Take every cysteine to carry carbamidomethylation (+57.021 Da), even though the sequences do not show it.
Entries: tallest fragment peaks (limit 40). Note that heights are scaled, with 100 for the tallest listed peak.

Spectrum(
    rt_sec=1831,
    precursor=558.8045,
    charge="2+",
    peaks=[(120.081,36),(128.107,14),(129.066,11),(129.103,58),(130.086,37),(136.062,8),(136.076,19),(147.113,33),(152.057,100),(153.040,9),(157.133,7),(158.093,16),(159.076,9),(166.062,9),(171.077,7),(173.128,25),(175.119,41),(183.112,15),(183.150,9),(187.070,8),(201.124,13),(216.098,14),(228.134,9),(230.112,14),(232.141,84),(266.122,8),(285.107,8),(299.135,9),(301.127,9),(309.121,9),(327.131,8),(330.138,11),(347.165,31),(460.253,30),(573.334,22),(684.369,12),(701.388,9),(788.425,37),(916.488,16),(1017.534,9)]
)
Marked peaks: y1-NH3 158.093 | a2 173.128 | y1 175.119 | b2-H2O 183.112 | b2 201.124 | int(QS) 216.098 | int(TQ) 230.112 | y2 232.141 | y3-NH3 330.138 | y3 347.165 | y4 460.253 | y5 573.334 | y6-NH3 684.369 | y6 701.388 | y7 788.425 | y8 916.488 | y9 1017.534
Peptide call: VTQSQLIN[+0.9840]GR
Conf.: very high
Precursor error: +0.9 ppm
Matched intensity: 48%
Bond coverage: 9 of 9
Species: Proteus mirabilis
Neutral mass: 1115.594 Da
Order taken from the database: none

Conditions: Species in the dataset: Candida albicans and Proteus mirabilis HI4320. Sample details: strain: HI4320; medium: KBM cell culture medium; treatment: none (unconditioned medium); time: 5 h. The digest was prepared with trypsin. Analysis was carried out on Q Exactive HF.